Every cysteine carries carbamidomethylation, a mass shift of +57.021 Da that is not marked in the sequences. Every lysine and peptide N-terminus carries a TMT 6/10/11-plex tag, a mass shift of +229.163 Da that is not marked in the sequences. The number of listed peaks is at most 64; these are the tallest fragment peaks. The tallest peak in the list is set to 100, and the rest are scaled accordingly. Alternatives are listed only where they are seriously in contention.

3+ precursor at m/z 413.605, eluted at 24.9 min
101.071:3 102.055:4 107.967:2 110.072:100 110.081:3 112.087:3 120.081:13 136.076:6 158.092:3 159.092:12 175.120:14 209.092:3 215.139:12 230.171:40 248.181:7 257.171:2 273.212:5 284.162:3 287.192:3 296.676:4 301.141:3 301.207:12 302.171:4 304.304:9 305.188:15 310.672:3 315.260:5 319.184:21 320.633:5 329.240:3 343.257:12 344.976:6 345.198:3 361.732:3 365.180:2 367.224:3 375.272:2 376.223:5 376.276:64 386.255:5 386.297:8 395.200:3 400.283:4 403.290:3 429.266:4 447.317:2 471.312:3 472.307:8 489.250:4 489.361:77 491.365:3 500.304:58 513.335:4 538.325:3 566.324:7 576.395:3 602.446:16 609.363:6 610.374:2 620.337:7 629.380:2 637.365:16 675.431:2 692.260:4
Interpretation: GVNHLLK
How sure: 0.90
Next best: GVNHILK, 0.10
I/L variants: identical fragment masses.
PTMs: only the fixed ones | Chemical formula: C51[13C]8H101N13[15N]2O13 | Intensity explained: 61% | Bond coverage: 5 of 6 | Stretches of unproven order: V2-N3
Labelled peaks for the first candidate: {"376.276": "y1", "489.361": "y2", "602.446": "y3", "287.192": "b1", "500.304": "b3", "637.365": "b4", "319.184": "b4++", "620.337": "b4-NH3", "310.672": "b4-NH3++", "472.307": "a3", "110.072": "imm(H)", "230.171": "tag ion"}

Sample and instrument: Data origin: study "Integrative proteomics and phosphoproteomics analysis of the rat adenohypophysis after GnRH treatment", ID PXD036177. Sample organism: Rattus norvegicus. The sample: material: adenohypophysis; multiplexed conditions: negative control and GnRH (gonadorelin) treated. Digest: trypsin. Spectra from Q Exactive HF, fragmentation method HCD.